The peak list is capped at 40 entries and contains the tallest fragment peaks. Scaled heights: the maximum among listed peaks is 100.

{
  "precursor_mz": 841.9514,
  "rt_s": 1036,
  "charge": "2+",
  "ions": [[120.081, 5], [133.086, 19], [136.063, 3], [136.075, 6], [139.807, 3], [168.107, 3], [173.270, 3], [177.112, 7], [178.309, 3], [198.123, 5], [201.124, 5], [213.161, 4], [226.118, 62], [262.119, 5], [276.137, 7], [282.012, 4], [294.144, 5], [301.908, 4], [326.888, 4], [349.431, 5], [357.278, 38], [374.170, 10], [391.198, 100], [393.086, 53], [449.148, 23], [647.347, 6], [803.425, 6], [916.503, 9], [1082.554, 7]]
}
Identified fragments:
ion	m/z
F immonium	120.081
Y immonium	136.075
b2	213.161
y2-H2O	276.137
y2	294.144
y3-NH3	374.170
y3	391.198
b9	1082.554
Peptide matches:
1) IVFNFAYQVPLPQF (confidence 0.90)
Molecular formula: C85H119N17O19
Monoisotopic mass: 1681.8868 Da
Mass error: +0.9 ppm
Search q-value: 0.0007
Measured neutral mass: 1681.888 Da
Stretches of unproven order: I1-V2, F3-V9, P10-L11, Q13-F14

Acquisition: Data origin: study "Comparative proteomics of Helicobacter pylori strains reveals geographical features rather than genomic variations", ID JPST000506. The proteins underwent trypsin digestion.